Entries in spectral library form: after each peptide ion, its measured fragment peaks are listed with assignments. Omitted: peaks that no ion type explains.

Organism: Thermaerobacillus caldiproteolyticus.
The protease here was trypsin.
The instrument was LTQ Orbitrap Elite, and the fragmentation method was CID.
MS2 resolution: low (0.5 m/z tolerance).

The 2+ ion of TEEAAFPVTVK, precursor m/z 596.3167
• 203.01;14 a2
• 213.10;4 b2-H2O
• 231.01;36 b2
• 342.17;3 b3-H2O
• 347.18;9 y3
• 360.12;21 b3
• 361.02;3 b3 13C
• 413.11;6 b4-H2O
• 431.18;24 b4
• 432.14;4 b4 13C
• 474.24;4 a5
• 481.31;4 y9++
• 484.22;20 b5-H2O
• 485.35;4 b5-H2O 13C
• 502.20;28 b5
• 503.33;5 b5 13C
• 543.33;70 y5
• 544.33;17 y5 13C
• 587.48;32 parent-H2O++
• 631.27;10 b6-H2O
• 632.22;5 b6-H2O 13C
• 649.32;21 b6
• 650.35;8 b6 13C
• 690.44;100 y6
• 691.43;32 y6 13C
• 761.48;54 y7
• 762.49;20 y7 13C
• 832.49;53 y8
• 833.47;15 y8 13C
• 845.55;6 b8
• 961.59;100 y9
• 962.57;36 y9 13C
• 1045.59;6 b10
Confidence: firm, 99%

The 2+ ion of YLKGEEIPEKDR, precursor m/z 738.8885
• 249.25;9 a2
• 418.33;11 y3
• 462.19;9 b4
• 574.27;6 b5-NH3
• 591.35;20 b5
• 600.88;82 y10++
• 644.37;89 y5
• 645.34;33 y5 13C
• 657.43;13 y11++
• 703.45;9 b6-NH3
• 720.39;37 b6
• 730.05;37 parent-H2O++
• 757.44;27 y6
• 758.39;10 y6 13C
• 805.43;5 a7
• 833.46;47 b7
• 834.42;14 b7 13C
• 886.45;25 y7
• 887.59;11 y7 13C
• 1015.48;14 y8
• 1016.58;11 y8 13C
• 1059.65;6 b9
• 1072.70;100 y9
• 1073.51;53 y9 13C
• 1200.74;14 y10
• 1201.73;8 y10 13C
• 1302.71;17 b11
• 1303.85;8 b11 13C
Confidence: firm, 99%

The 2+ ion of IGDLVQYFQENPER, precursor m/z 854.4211
• 286.09;10 b3
• 399.21;10 b4
• 401.25;40 y3
• 402.31;9 y3 13C
• 470.47;8 a5
• 498.29;23 b5
• 515.28;44 y4
• 516.28;8 y4 13C
• 608.39;9 b6-H2O
• 644.38;41 y5
• 645.21;9 y5 13C
• 772.41;60 y6
• 773.39;17 y6 13C
• 789.42;33 b7
• 845.58;8 parent-H2O++
• 919.46;74 y7
• 920.50;43 y7 13C
• 936.57;16 b8
• 937.43;8 b8 13C
• 1064.68;13 b9
• 1065.56;10 b9 13C
• 1082.57;81 y8
• 1083.49;22 y8 13C
• 1193.55;30 b10 or y9-NH3
• 1210.65;100 y9
• 1211.59;60 y9 13C
• 1307.65;23 b11
• 1308.67;19 b11 13C
• 1309.66;29 y10
• 1310.86;17 y10 13C
Confidence: firm, 99%